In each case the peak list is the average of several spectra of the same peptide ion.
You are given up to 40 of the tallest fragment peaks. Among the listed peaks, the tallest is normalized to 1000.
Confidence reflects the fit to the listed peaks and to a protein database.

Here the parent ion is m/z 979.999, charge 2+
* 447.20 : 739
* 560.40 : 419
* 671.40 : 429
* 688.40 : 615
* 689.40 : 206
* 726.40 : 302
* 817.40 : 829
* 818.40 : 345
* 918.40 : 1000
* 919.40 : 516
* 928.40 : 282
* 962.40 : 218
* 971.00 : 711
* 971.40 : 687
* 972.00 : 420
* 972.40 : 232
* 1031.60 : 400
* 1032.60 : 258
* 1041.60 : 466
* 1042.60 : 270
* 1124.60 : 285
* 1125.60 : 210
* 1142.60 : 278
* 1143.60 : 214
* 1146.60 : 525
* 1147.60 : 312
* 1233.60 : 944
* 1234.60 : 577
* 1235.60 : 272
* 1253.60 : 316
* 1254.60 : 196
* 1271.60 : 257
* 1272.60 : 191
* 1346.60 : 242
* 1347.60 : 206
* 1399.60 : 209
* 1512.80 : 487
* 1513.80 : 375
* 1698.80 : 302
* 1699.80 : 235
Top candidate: ILQEEISDLTEQLGEGGK
Conf.: 99%
Mods: none
Theoretical neutral mass: 1957.9844 Da
Explained intensity: 83%
Backbone bonds with an ion: 10 of 17
Order not fixed by the main ion series: I1-E5, G14-E15, G16-K18
Labelled peaks:
* 447.20 : 739 y5
* 560.40 : 419 y6
* 671.40 : 429 unknown
* 688.40 : 615 y7
* 689.40 : 206 y7 iso1
* 726.40 : 302 b6
* 817.40 : 829 y8
* 818.40 : 345 y8 iso1
* 918.40 : 1000 y9
* 919.40 : 516 y9 iso1
* 928.40 : 282 b8
* 962.40 : 218 unknown
* 971.00 : 711 prec-H2O 2+
* 971.40 : 687 unknown
* 972.00 : 420 unknown
* 972.40 : 232 unknown
* 1031.60 : 400 y10
* 1032.60 : 258 y10 iso1
* 1041.60 : 466 b9
* 1042.60 : 270 b9 iso1
* 1124.60 : 285 b10-H2O
* 1125.60 : 210 unknown
* 1142.60 : 278 b10
* 1143.60 : 214 b10 iso1
* 1146.60 : 525 y11
* 1147.60 : 312 y11 iso1
* 1233.60 : 944 y12
* 1234.60 : 577 y12 iso1
* 1235.60 : 272 unknown
* 1253.60 : 316 b11-H2O
* 1254.60 : 196 unknown
* 1271.60 : 257 b11
* 1272.60 : 191 b11 iso1
* 1346.60 : 242 y13
* 1347.60 : 206 y13 iso1
* 1399.60 : 209 b12
* 1512.80 : 487 b13
* 1513.80 : 375 b13 iso1
* 1698.80 : 302 b15
* 1699.80 : 235 b15 iso1

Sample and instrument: Species sampled: Danio rerio. MS/MS fragmentation: CID. Low-resolution MS/MS; allow 0.5 m/z on fragment masses.